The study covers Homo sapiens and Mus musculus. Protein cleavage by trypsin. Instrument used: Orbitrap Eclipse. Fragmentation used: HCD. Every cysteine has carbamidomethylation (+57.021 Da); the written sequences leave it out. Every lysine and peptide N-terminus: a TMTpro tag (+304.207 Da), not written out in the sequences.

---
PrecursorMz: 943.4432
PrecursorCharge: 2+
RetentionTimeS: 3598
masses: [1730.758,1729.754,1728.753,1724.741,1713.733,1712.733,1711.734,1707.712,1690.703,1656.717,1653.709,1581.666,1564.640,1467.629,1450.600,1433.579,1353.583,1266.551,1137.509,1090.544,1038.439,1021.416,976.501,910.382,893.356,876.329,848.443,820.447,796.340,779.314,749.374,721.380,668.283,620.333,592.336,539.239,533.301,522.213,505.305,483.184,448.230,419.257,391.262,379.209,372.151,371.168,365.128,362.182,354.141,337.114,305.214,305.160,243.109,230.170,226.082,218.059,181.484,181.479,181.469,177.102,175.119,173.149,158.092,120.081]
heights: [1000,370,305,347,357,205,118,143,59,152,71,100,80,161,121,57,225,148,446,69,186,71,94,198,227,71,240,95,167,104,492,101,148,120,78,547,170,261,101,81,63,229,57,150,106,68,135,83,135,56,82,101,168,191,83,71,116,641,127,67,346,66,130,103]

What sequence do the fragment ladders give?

The precursor, m/z 943.4432 with charge state 2+, has neutral mass 1884.872 Da.

y series, C-terminal end first, starting from the mass of water plus a proton (19.018):
y1 175.119: +156.101 = R
y3 379.209: +204.090 = a gap that fits F + G (order open)
y4 539.239: +160.030 = C(+57.02)
y5 668.283: +129.044 = E
y6 796.340: +128.057 = Q
y7 910.382: +114.042 = N
y8 1038.439: +128.057 = Q
y9 1137.509: +99.070 = V
y10 1266.551: +129.042 = E
y11 1353.583: +87.032 = S
y12 1467.629: +114.046 = N
Delta mass, final y ion to intact peptide (MH+): 418.25 = N with the terminal +304.21

Starting from a proton (1.007), the b series reads from the N-terminus:
b1 419.257: +418.250 = N with the terminal +304.21
b2 533.301: +114.044 = N
b3 620.333: +87.032 = S
b4 749.374: +129.041 = E
b5 848.443: +99.069 = V
b6 976.501: +128.058 = Q
b7 1090.544: +114.043 = N

Together the steps give NNSEVQNQEC[204.090]R, with each open stretch written as its mass.

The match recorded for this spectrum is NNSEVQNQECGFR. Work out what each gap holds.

The gap of 204.090 is GF, calculated 204.090.
Peptide mass: 1884.871 Da (calculated).

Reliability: secure, 99%
Peaks accounted for: imm. F (120.08) | y1-17 (158.09) | y1 (175.12) | internal-CG (218.06) | internal-QN (243.11) | y2-17 (305.16) | cleaved tag (305.21) | internal-NQE-18 (354.14) | y3-17 (362.18) | internal-CGF (365.13) | internal-QNQ (371.17) | internal-NQE (372.15) | y3 (379.21) | a1 (391.26) | b1 (419.26) | a2 (505.31) | y4-17 (522.21) | b2 (533.30) | y4 (539.24) | a3 (592.34) | b3 (620.33) | y5 (668.28) | a4 (721.38) | b4 (749.37) | y6-17 (779.31) | y6 (796.34) | a5 (820.45) | b5 (848.44) | y7-17 (893.36) | y7 (910.38) | b6 (976.50) | y8-17 (1021.42) | y8 (1038.44) | b7 (1090.54) | y9 (1137.51) | y10 (1266.55) | y11 (1353.58) | y12-17 (1450.60) | y12 (1467.63)